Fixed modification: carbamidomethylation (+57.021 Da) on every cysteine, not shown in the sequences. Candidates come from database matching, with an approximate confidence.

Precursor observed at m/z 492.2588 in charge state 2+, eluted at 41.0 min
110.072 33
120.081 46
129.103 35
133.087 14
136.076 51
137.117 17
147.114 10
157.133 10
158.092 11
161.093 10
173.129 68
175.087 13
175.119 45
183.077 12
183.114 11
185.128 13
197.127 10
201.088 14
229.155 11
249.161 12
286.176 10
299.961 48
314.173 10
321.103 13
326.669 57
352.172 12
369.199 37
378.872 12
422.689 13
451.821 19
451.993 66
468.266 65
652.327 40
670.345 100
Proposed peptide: no peptide assigned

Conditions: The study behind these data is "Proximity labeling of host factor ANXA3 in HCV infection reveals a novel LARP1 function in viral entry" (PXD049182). Conditions of this sample: organism: Homo sapiens; hepatitis C virus; strain: Huh7.5; material: cell lysate streptavidin pull-down; extract: biotinylated proteins, streptavidin enrichment, in-gel trypsin digest. Proteins were digested with trypsin. Fragmentation was carried out by HCD, with Q Exactive as the instrument.